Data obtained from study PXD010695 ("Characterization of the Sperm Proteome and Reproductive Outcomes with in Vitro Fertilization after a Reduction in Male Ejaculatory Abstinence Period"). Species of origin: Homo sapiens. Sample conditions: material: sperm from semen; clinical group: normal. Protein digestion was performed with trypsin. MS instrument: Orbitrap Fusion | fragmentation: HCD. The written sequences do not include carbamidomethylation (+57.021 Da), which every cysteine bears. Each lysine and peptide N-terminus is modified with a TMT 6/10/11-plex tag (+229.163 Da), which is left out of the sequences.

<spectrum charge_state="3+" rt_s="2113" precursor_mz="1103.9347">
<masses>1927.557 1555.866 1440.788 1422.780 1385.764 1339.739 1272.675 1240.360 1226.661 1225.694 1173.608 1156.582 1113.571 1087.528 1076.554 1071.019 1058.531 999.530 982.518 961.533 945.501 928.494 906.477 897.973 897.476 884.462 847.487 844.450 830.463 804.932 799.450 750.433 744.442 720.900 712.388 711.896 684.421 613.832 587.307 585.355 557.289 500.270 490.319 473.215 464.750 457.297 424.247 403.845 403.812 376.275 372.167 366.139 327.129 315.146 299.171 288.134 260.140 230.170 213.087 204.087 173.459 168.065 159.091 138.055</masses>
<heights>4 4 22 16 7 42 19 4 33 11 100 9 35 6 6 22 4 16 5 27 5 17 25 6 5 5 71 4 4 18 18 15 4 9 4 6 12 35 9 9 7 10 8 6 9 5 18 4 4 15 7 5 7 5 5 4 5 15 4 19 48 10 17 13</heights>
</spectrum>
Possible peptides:
1) NIQVDEANLLTWQGLIVPDNPPYNK (prob. 0.99)
Modified residues: only the fixed ones | Chemical formula: C145[13C]8H239N35[15N]2O44 | Monoisotopic mass: 3308.7811 Da | Matched intensity: 66% | Bond coverage: 20 of 24 | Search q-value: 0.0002 | Taxon: Homo sapiens | Precursor neutral mass: 3308.782 Da
Assigned peaks:
ion	m/z
immonium W	159.091
PD internal	213.087
tag ion	230.170
TW-CO internal	260.140
TW internal	288.134
ANL internal	299.171
WQ internal	315.146
PDN internal	327.129
WQG internal	372.167
y1	376.275
y5^2	424.247
b2	457.297
TWQG internal	473.215
y2	490.319
b3	585.355
y8^2	587.307
b4	684.421
y4	750.433
b5	799.450
y5-NH3	830.463
y5	847.487
b6	928.494
y6	961.533
b7	999.530
y7	1076.554
b8	1113.571
y8-NH3	1156.582
y8	1173.608
b9	1226.661
y9	1272.675
b10	1339.739
y10	1385.764
b11-H2O	1422.780
b11	1440.788
y12	1555.866